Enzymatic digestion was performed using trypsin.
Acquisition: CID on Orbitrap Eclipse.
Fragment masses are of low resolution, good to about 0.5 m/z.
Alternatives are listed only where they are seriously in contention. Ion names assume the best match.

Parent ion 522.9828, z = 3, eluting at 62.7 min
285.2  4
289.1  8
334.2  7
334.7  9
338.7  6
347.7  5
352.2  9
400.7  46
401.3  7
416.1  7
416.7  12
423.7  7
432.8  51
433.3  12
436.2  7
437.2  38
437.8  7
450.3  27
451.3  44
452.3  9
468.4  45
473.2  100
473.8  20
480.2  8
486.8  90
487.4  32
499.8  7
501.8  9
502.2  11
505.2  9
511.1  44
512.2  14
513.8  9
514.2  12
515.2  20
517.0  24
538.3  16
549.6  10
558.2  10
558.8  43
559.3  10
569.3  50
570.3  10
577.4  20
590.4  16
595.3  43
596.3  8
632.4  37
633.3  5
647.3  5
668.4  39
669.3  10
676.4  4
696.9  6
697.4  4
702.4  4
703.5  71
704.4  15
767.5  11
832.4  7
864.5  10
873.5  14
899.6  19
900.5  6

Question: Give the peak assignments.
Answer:
- y4++, 347.7
- y1-H2O+, 433.3
- b6++, 437.2
- y1+, 451.3
- y1+ isotope, 452.3
- y7-H2O++, 480.2
- b7++, 486.8
- b8++, 515.2
- precursor-H2O+++, 517.0
- y2+, 538.3
- b9++, 558.8
- y3-H2O+, 577.4
- b3+, 590.4
- y3+, 595.3
- y3+ isotope, 596.3
- y4-H2O+, 676.4
- b6+, 873.5

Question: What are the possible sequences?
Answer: [TMTpro]-VSVPDAVGSK[TMTpro] (99%)

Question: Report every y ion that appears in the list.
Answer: y1, y2, y3 and y4.